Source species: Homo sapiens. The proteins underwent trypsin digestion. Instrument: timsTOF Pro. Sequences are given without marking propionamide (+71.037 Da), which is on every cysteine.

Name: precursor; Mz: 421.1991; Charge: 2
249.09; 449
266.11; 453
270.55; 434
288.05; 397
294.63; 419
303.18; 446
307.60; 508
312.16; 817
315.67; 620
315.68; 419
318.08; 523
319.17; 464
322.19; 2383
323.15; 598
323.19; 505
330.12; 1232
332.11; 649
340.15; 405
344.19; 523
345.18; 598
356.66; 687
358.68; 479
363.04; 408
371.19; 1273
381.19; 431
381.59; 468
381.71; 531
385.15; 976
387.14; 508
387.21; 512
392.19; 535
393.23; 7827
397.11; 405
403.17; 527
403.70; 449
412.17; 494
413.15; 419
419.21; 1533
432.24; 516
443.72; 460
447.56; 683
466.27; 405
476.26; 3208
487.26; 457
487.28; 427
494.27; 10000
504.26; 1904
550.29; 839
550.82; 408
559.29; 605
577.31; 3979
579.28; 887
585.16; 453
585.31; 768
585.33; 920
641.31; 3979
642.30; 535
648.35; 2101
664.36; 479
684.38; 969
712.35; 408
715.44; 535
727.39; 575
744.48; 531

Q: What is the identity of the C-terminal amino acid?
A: R = arginine.

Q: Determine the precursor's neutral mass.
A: Take the m/z, subtract 1.00728, multiply what remains by 2, and you get 840.384 Da.

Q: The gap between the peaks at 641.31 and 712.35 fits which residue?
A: It works out to 71.04, which fits alanine (A) (residue mass 71.04).

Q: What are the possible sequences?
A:
* EAM[+15.9949]TAFR [very high]

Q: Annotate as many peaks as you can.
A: 322.19: y2; 393.23: y3; 494.27: y4; 641.31: y5; 712.35: y6; 476.26: y4-18; 577.31: y5-64; 312.16: y5-18(2+); 648.35: y6-64; 330.12: b3-18

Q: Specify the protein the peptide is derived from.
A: Delta-aminolevulinic acid dehydratase (ALAD, P13716), residues 302 to 308.

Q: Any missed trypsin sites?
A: No missed cleavages.

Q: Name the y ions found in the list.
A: y2, y3, y4, y5 and y6.

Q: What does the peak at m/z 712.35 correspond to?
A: At m/z 712.35 the ion is y6, which denotes the last 6 residues (AMTAFR), charge 1+.